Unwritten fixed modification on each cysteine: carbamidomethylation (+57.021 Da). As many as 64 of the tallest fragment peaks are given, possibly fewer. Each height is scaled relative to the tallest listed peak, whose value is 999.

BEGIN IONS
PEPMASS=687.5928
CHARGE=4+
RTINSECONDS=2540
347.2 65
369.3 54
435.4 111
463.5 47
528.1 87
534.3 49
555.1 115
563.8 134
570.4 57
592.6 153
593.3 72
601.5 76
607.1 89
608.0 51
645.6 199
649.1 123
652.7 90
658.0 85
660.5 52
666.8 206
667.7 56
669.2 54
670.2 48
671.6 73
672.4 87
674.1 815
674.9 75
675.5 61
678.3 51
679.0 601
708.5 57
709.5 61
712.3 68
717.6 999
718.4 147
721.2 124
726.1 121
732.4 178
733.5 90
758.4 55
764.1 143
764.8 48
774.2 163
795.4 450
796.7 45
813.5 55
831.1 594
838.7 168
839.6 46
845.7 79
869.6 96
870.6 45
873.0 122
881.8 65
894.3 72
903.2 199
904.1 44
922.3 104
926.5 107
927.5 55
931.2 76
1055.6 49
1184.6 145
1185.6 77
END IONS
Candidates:
#1 QETVDRTIEELSGYGTVHGAAADLSK (prob. 99%)
Modifications: none | Chemical formula: C116H187N33O44 | Calculated monoisotopic mass: 2746.3410 Da | Mass error: +0.4 ppm | Explained intensity: 54% | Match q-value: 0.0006 | Neutral mass: 2746.342 Da | Order not shown by the fragments: Q1-V4, R6-I8, G15-V17, A20-D23, L24-K26
Explained peaks:
y15^2 717.6
y14^2 674.1
y24^3 or b15-18^2 831.1
y13^2 645.6
y18^2 903.2
y8 732.4
y17^2 or b24^3 838.7
y16^2 774.2
b10-17 1184.6
y22^3 764.1
y12^2 563.8
y21^3 726.1
y9^2 435.4
b8-17 926.5
y9 869.6
y8+i 733.5
b11^2 658.0
b10-17+i 1185.6
b6-17 712.3
y3 347.2
y7 675.5
b8-17+i 927.5
b9-17 1055.6
y9+i 870.6

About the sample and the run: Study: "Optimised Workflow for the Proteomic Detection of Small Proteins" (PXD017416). The sample was taken from Bacillus subtilis subsp. subtilis str. 168. The sample: strain: 168 trp+; material: cells (intracellular proteins); extract: Lys-C digest; method: LTQ Orbitrap Elite, CID. Ion dissociation was performed by CID. Fragment m/z values are accurate only to about 0.5.